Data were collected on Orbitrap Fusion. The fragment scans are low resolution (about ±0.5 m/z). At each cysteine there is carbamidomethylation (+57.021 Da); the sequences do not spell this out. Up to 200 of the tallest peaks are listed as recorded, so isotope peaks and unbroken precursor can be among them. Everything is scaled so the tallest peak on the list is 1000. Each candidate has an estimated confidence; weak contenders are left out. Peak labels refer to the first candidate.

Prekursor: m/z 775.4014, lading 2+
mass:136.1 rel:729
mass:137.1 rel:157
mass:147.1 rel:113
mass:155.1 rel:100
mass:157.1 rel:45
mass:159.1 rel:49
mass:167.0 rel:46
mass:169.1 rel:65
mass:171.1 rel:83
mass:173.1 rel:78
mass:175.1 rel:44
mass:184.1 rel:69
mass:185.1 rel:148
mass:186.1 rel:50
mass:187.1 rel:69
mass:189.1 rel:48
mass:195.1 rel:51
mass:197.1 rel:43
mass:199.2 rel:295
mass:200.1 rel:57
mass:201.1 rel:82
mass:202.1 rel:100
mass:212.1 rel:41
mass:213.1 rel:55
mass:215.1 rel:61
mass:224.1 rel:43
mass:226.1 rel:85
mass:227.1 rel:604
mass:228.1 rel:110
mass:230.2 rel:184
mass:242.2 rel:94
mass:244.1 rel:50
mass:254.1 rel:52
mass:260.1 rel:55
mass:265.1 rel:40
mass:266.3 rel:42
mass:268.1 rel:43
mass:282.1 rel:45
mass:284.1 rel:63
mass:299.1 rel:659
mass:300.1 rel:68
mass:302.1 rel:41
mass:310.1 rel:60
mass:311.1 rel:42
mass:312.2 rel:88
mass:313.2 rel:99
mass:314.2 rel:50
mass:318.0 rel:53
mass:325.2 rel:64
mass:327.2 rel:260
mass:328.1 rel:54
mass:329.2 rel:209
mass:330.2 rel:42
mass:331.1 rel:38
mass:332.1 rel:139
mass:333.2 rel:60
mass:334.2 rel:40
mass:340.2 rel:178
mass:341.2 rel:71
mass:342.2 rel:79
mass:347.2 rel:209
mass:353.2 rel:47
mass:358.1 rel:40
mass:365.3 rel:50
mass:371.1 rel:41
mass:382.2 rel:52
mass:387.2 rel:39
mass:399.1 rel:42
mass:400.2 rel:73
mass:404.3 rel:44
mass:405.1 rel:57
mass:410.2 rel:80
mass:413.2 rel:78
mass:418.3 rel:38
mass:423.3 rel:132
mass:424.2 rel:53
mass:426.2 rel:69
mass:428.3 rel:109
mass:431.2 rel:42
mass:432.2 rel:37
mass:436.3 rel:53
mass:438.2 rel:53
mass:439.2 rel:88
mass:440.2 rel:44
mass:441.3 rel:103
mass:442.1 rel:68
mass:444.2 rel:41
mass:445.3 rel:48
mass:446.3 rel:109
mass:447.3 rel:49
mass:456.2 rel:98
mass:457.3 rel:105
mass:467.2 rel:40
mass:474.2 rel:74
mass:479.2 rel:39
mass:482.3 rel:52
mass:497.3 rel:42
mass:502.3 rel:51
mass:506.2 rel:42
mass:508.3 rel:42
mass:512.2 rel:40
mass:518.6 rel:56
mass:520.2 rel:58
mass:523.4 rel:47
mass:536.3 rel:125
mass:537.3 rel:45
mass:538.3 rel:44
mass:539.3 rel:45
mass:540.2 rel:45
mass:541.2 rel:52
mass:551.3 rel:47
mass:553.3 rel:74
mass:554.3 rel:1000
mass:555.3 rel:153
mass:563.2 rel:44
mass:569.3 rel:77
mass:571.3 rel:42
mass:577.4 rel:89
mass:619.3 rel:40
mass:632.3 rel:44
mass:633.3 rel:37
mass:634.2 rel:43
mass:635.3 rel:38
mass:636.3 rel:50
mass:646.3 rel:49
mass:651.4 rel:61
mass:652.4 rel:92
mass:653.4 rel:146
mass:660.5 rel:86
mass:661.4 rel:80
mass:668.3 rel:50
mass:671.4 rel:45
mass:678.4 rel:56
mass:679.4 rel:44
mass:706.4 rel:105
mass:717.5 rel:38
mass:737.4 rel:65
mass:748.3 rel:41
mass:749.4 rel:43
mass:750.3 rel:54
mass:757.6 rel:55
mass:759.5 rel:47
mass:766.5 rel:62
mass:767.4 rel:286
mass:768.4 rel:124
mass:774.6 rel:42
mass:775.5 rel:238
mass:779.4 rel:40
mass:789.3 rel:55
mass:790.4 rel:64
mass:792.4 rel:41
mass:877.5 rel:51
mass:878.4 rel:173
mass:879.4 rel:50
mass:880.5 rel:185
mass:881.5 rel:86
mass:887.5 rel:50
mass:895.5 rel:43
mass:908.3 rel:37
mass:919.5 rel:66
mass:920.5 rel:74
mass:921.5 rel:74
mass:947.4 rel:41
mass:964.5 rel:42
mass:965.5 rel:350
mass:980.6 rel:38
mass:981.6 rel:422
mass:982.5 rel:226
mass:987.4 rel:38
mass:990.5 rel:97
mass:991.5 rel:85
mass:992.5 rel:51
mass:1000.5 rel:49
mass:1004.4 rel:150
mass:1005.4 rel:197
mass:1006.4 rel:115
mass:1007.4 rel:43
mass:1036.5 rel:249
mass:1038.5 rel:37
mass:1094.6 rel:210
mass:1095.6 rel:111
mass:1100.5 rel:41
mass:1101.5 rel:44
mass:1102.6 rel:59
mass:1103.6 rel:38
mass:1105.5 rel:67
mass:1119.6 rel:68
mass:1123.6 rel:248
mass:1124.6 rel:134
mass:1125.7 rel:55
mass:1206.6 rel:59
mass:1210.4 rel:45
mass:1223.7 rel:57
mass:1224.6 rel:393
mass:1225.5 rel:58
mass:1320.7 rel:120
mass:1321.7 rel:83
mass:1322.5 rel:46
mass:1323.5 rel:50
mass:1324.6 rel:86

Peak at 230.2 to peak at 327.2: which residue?
Here the gap is 97.0, a match for proline (P) with its residue mass of 97.1.

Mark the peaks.
155.1 is y1, 242.2 is y2, 329.2 is y3, 457.3 is y4, 554.3 is y5, 653.4 is y6, 767.4 is y7, 880.5 is y8, 981.6 is y9, 1094.6 is y10, 1223.7 is y11, 1320.7 is y12, 230.2 is b2, 327.2 is b3, 456.2 is b4, 569.3 is b5, 224.1 is y2-H2O, 536.3 is y5-H2O, 749.4 is y7-H2O, 964.5 is y9-NH3, 212.1 is b2-H2O, 213.1 is b2-NH3, 310.1 is b3-NH3, 438.2 is b4-H2O, 439.2 is b4-NH3, 551.3 is b5-H2O, 202.1 is a2, 299.1 is a3, 428.3 is a4, 541.2 is a5, 555.3 is y5 iso1, 768.4 is y7 iso1, 881.5 is y8 iso1, 982.5 is y9 iso1, 1095.6 is y10 iso1, 1321.7 is y12 iso1

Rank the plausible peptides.
NDPEITINVPQSSK[Label:13C(6)15N(2)]
Estimated probability: 0.99
Also possible: none found

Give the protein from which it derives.
Origin recognition complex subunit 2 (ORC2, Q13416), residues 127 to 140.

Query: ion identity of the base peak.
m/z 554.3 = y5; the last 5 residues (PQSSK), charge 1+.